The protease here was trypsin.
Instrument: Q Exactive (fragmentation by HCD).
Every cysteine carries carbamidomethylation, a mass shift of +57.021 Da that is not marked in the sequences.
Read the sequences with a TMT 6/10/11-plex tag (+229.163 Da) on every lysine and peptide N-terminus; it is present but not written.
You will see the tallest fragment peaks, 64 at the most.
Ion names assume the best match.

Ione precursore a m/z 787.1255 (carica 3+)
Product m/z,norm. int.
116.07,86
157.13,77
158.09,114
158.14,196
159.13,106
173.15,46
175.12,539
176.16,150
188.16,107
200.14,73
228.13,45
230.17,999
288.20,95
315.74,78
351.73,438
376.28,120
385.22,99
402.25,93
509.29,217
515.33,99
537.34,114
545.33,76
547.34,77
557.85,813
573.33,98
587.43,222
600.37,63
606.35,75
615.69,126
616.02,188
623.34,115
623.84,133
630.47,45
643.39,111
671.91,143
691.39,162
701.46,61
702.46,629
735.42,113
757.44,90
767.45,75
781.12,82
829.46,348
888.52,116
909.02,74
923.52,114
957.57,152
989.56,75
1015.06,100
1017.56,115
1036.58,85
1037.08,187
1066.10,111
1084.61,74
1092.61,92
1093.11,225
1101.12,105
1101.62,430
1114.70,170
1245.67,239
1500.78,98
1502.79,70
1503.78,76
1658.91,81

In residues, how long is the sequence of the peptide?
A total of 14 residues.

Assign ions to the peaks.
{"intact tag": 230.17, "y7^2": 557.85, "b2": 702.46, "y1": 175.12, "b2^2": 351.73, "y12^2": 829.46, "b7": 1245.67, "b1": 587.43, "b5^2": 509.29, "b12^2 iso1": 1037.08, "y7": 1114.70, "y9^2": 671.91, "b7^2 iso1": 623.84, "b4": 888.52, "b5": 1017.56, "b7^2": 623.34, "y1-NH3": 158.09, "y5": 643.39, "y4": 515.33, "y3-NH3": 385.22, "y2": 288.20, "y3": 402.25, "y6": 757.44, "b12^2": 1036.58, "precursor-H2O^3": 781.12, "a5": 989.56, "y8-H2O^2": 606.35, "b13-NH3^2": 1084.61, "internal IN-CO": 200.14, "internal KNQ": 600.37, "internal IN": 228.13}

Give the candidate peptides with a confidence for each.
1) KDGEEIDKNQINIR (firm, 99%)